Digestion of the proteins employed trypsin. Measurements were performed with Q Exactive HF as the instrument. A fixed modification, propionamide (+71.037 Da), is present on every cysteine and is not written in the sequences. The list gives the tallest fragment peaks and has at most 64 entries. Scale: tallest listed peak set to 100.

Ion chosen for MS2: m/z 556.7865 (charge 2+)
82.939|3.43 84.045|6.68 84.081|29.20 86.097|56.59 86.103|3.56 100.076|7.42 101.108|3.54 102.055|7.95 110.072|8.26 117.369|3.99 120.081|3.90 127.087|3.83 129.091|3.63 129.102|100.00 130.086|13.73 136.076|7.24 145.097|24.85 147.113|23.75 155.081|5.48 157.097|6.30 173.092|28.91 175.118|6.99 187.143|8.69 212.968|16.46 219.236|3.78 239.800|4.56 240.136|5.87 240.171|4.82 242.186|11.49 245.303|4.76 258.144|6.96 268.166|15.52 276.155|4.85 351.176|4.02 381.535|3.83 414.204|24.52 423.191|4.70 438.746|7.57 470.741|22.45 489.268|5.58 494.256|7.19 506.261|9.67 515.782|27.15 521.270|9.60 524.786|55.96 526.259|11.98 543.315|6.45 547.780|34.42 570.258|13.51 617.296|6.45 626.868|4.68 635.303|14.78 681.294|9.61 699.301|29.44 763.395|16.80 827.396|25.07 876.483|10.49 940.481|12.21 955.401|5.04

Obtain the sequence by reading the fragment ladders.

Precursor m/z 556.7865, charge 2+, neutral mass 1111.558 Da.

Here is the y series, read from the C-terminus and starting from water plus a proton (19.018):
y1 147.113: +128.095 = K
y2 276.155: +129.042 = E
y3 423.191: +147.036 = M(+15.99)
y4 570.258: +147.067 = F
y5 699.301: +129.043 = E
y6 827.396: +128.095 = K
y7 940.481: +113.085 = L/I
End of the y ladder to MH+: 172.08 = a gap that could be A + T

The b series is read from the N-terminus and starts from a proton (1.007):
b2 173.092: +172.085 = a gap that could be A + T
b? 543.315: +370.223 = unidentified residues

Combined: {172.085}LKEFM[Oxidation]EK. These steps give only the mass of each gap. Mass does not tell L from I, so L stands for either.

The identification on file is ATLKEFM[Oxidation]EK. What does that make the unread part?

172.085 = AT (calculated 172.085)
Peptide mass: 1111.558 Da (calculated).

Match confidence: 0.99
Assigned peaks:
mz,ion
147.113,y1
276.155,y2
423.191,y3
570.258,y4
699.301,y5
827.396,y6
414.204,y6(2+)
940.481,y7
470.741,y7(2+)
521.270,y8(2+)
173.092,b2
543.315,b5
129.102,y1-H2O
130.086,y1-NH3
258.144,y2-H2O
506.261,y4-CH4SO
635.303,y5-CH4SO
681.294,y5-H2O
763.395,y6-CH4SO
876.483,y7-CH4SO
438.746,y7-CH4SO(2+)
489.268,y8-CH4SO(2+)
155.081,b2-H2O
268.166,b3-H2O
145.097,a2
524.786,p-CH4SO(2+)
547.780,p-H2O(2+)
242.186,internal-LK
84.045,imm(E-H2O)
84.081,imm(K-NH3)
86.097,imm(L/I)
101.108,imm(K)
102.055,imm(E)
120.081,imm(F)